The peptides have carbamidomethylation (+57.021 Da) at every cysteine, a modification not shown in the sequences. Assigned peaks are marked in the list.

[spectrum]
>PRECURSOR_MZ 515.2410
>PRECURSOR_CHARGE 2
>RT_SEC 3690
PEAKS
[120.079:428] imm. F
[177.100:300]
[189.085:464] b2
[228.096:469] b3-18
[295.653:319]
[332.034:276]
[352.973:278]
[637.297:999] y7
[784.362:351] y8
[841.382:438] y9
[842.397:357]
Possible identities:
1) STGFGGFGSGR - 90%
PTMs: none
Share of listed intensity explained: 67%
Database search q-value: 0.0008
Measured neutral mass: 1028.467 Da
Residues the ladder does not order: S1-T2, G5-R11

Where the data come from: Recorded for this sample: organism: Nicotiana benthamiana. Peptides were generated by digestion with trypsin. Mass spectrometer Orbitrap Exploris 480, fragmentation HCD.